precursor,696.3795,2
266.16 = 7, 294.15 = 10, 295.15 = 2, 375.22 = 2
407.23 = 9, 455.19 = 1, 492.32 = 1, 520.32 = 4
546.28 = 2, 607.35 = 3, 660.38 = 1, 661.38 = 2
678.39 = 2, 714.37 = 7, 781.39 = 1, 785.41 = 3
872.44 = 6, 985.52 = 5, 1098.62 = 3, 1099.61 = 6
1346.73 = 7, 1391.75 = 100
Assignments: 375.22 is y3 +DLK; 546.28 is y5 +GN; 714.37 is y7 +PA; 785.41 is y8 +A; 872.44 is y9 +S; 985.52 is y10 +I; 1098.62 is y11 +I; 294.15 is b2 +(cam)-HV; 407.23 is b3 +I; 520.32 is b4 +I; 607.35 is b5 +S; 678.39 is b6 +A; 660.38 is b6-H2O; 266.16 is a2; 492.32 is a4; 1391.75 is p; 455.19 is int PAGND
Match: (cam)-HVIISAPAGNDLK
Reliability: likely
Other candidates: H(cam)VIISAPAGNDLK - unlikely
The fragments leave the site open.

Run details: The peptides result from digestion with trypsin.